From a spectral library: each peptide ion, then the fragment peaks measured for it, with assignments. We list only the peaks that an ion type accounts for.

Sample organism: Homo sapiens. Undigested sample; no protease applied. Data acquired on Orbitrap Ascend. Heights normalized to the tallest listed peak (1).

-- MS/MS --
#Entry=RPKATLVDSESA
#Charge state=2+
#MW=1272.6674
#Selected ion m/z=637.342
159.077,0.026 <y2-H2O>;
177.087,0.098 <y2>;
217.082,0.031 <internal SE>;
254.161,0.054 <b2>;
441.262,0.038 <b8²⁺>;
583.810,0.060 <b11-H2O²⁺>;
628.338,0.137 <precursor-H2O²⁺>;
667.421,0.057 <b6>;
766.495,0.132 <b7>;
881.521,0.160 <b8>;
968.556,0.066 <b9>;
1069.608,0.058 <a10>;
1097.596,0.500 <b10>;
1184.631,0.237 <b11>;
1273.677,1.000 <precursor>
Probability: 99%

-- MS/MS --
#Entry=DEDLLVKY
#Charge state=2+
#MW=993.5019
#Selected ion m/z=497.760
136.076,0.541 <immonium Y>;
182.081,0.609 <y1>;
217.082,1.000 <a2>;
245.077,0.490 <b2>;
310.176,0.735 <y2>;
342.204,0.275 <internal DLL>;
360.103,0.547 <b3>;
409.245,0.242 <y3>;
441.270,0.074 <internal DLLV>;
445.190,0.090 <a4>;
473.188,0.188 <b4>;
522.330,0.230 <y4>;
586.277,0.270 <b5>;
635.412,0.174 <y5>;
750.438,0.552 <y6>
Probability: 99%

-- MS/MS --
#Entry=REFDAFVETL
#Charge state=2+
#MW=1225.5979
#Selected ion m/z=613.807
120.081,0.128 <immonium F>;
132.102,0.081 <y1>;
201.124,0.029 <internal VE-CO>;
203.104,0.015 <internal ET-CO>;
213.087,0.044 <internal ET-H2O>;
215.139,0.058 <y2-H2O>;
229.118,0.056 <internal VE>;
231.098,0.020 <internal ET>;
233.150,0.334 <y2>;
312.155,0.020 <internal VET-H2O>;
330.166,0.026 <internal VET>;
344.181,0.056 <y3-H2O>;
362.194,0.011 <y3>;
383.680,0.027 <b6²⁺>;
433.216,0.032 <b3>;
443.250,0.030 <y4-H2O>;
497.737,0.012 <b8²⁺>;
531.221,0.017 <b4-NH3>;
539.253,0.017 <b9-H2O²⁺>;
548.248,0.176 <b4>;
619.285,0.220 <b5>;
738.357,0.111 <a6>;
766.353,0.900 <b6>;
837.427,0.279 <a7>;
865.421,0.748 <b7>;
966.470,0.157 <a8>;
976.448,0.016 <b8-H2O>;
994.464,1.000 <b8>;
1077.498,0.099 <b9-H2O>;
1095.508,0.085 <b9>
Probability: 99%

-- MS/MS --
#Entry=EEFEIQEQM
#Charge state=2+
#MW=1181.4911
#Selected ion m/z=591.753
120.081,1.000 <immonium F>;
150.059,0.208 <y1>;
231.098,0.093 <a2>;
241.082,0.214 <b2-H2O>;
259.093,0.104 <b2>;
260.106,0.200 <y2-H2O>;
261.091,0.240 <y2-NH3>;
278.117,0.083 <y2>;
388.150,0.205 <b3-H2O>;
406.161,0.148 <b3>;
407.158,0.036 <y3>;
517.193,0.259 <b4-H2O>;
535.204,0.231 <b4>;
620.290,0.041 <a5>;
648.292,0.190 <b5>;
906.398,0.047 <y7-H2O>
Probability: 99%